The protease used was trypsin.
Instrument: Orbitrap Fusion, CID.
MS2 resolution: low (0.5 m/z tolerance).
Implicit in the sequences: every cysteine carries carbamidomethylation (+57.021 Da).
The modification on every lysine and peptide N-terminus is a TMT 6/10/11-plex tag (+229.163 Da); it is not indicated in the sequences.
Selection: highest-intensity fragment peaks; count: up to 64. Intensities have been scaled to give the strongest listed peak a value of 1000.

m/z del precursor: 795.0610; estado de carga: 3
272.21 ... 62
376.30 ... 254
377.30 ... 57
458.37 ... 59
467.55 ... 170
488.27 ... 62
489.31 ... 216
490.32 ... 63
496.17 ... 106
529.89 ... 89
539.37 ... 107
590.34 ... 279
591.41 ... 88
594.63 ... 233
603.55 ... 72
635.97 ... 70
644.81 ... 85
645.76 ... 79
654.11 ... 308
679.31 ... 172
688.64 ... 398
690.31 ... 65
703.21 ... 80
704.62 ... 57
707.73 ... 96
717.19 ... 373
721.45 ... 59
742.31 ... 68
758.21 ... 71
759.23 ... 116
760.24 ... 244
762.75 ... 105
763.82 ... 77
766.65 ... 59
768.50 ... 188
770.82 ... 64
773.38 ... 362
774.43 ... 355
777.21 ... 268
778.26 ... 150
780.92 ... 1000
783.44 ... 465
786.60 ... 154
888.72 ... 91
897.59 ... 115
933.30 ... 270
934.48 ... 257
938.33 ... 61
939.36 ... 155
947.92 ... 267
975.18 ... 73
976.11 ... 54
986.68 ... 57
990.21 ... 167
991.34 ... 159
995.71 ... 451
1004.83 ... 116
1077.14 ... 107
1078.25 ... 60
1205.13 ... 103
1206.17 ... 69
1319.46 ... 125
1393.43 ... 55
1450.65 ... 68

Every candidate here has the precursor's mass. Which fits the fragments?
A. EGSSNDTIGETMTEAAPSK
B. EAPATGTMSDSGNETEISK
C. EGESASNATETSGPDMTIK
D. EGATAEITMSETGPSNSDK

C, peptide EGESASNATETSGPDMTIK. In terms of matched b and y ions, the counts are 4 for A, 2 for B, 17 for C and 5 for D.

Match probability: 99%
Peak labels: [(376.30, "y1"), (377.30, "y1 isotope"), (467.55, "y6²⁺"), (489.31, "y2"), (490.32, "y2 isotope"), (529.89, "b9-H2O²⁺"), (590.34, "y3"), (591.41, "y3 isotope"), (603.55, "b10²⁺"), (644.81, "b11-H2O²⁺"), (654.11, "b11²⁺ or y10²⁺"), (688.64, "b12-H2O²⁺"), (703.21, "b5"), (717.19, "b13-H2O²⁺"), (721.45, "y4"), (897.59, "b16²⁺"), (933.30, "y6"), (947.92, "b17²⁺"), (995.71, "b18-H2O²⁺"), (1393.43, "b12"), (1450.65, "b13")]